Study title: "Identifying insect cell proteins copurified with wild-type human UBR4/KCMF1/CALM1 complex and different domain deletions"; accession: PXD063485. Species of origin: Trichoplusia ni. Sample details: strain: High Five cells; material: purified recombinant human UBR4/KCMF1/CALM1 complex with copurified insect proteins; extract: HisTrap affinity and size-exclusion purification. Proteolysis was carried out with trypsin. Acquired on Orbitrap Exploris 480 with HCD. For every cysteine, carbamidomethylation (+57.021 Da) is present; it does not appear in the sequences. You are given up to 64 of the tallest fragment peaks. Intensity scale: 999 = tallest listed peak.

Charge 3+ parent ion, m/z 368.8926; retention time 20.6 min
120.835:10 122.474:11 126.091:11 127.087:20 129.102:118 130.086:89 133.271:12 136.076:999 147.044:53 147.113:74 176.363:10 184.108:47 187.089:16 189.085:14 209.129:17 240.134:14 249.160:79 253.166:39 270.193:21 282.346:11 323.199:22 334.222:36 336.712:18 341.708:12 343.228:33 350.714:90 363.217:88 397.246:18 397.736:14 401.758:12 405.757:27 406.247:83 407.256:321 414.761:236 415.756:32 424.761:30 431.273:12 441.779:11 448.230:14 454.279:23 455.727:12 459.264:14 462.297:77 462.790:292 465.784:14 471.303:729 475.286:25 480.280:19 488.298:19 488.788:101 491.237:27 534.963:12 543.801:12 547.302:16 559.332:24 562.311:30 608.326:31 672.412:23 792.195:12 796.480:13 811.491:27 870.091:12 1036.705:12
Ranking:
#1 YIRIQRQK | 99%
Modifications: none
Precursor mass error: -0.4 ppm
Matched intensity: 68%
Backbone bonds with an ion: 7 of 7
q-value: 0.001
Protein: 60S ribosomal protein L7a (LOC113494564, A0A7E5VKL9)
Residues: 62-69
Residues the ladder does not order: none
Matched peaks: 136.08: Y immonium | 471.30: y7 2+ | 462.79: y7-NH3 2+ | 414.76: y6 2+ | 129.10: y1-H2O | 130.09: y1-NH3 | 363.22: prec-NH3 3+ | 406.25: y6-NH3 2+ | 249.16: a2 | 147.11: y1 | 415.76: b6 2+ | 811.49: y6-NH3 | 559.33: y4 | 672.41: y5 | 270.19: IR internal | 336.71: y5 2+ | 431.27: y3